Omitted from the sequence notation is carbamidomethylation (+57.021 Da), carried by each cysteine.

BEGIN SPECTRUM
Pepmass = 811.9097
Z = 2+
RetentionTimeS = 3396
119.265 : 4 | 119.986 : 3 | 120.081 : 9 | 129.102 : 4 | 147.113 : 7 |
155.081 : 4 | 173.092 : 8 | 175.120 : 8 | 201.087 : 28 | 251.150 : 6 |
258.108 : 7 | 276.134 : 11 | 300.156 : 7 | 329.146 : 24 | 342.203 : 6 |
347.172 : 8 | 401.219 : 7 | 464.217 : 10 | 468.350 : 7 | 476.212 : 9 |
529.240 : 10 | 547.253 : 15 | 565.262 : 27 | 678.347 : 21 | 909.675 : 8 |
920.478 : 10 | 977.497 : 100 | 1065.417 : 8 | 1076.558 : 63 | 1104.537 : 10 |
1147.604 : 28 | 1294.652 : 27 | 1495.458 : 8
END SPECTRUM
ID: AEQFAVGEIITDMAK
Posterior probability: 0.99
Runners-up: none in contention
Calculated monoisotopic mass: 1621.8022 Da; Protein match: Serine/threonine-protein kinase VRK1 (VRK1, Q99986); Residues: 20-34; Organism: Homo sapiens; Residues whose order the peaks leave open: A1-E2, E8-I9, D12-A14
Annotation: 120.081 F immonium, 129.102 y1-18, 147.113 y1, 173.092 a2, 201.087 b2, 258.108 internal EQ, 276.134 internal QF, 300.156 internal GEI, 329.146 b3, 347.172 internal QFA, 464.217 y4, 476.212 b4, 529.240 b5-18, 547.253 b5, 565.262 y5, 678.347 y6, 920.478 y8, 977.497 y9, 1076.558 y10, 1147.604 y11, 1294.652 y12

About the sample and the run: Sample: Homo sapiens. The technique used to fragment the peptides was HCD.